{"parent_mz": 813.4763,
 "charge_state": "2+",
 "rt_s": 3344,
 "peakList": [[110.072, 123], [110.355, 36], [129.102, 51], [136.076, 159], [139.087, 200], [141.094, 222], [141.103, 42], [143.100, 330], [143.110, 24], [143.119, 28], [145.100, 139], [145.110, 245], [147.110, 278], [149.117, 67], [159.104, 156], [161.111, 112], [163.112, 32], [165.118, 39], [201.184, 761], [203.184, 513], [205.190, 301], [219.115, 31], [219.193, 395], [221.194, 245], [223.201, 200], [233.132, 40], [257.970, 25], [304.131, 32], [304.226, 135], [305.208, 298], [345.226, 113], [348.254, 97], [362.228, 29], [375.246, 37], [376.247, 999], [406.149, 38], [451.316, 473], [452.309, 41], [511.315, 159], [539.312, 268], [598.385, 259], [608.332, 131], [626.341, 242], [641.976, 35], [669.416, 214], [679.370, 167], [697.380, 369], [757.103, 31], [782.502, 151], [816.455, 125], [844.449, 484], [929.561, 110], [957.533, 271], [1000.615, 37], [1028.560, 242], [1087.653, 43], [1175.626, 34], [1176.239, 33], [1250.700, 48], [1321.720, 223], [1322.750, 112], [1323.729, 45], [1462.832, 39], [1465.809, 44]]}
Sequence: (itraq8)-AYSAFLAFK(itraq8)
Probability correct: 99%
PTMs: an iTRAQ 8-plex tag on the N-terminus and an iTRAQ 8-plex tag on K9; Formula: C65[13C]14H120N16[15N]2O18; Calculated mass: 1624.9438 Da; Backbone bonds with an ion: 8 of 8; Residues the ladder does not order: none
Fragment matches:
- 136.076: immonium Y
- 348.254: a1+
- 376.247: b1+
- 451.316: y1+
- 511.315: a2+
- 539.312: b2+
- 598.385: y2+
- 608.332: b3-H2O+
- 626.341: b3+
- 669.416: y3+
- 679.370: b4-H2O+
- 697.380: b4+
- 782.502: y4+
- 816.455: a5+
- 844.449: b5+
- 929.561: y5+
- 957.533: b6+
- 1000.615: y6+
- 1028.560: b7+
- 1087.653: y7+
- 1175.626: b8+
- 1250.700: y8+

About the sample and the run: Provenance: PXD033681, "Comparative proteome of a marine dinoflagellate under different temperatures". Source species: Prorocentrum donghaiense. Recorded for this sample: material: cells; medium: K medium in filtered seawater (30 psu); itraq mix: 19, 22, 25 and 28 °C, two biological replicates each. Enzyme used for proteolysis: trypsin. MS instrument: Q Exactive | fragmentation: HCD.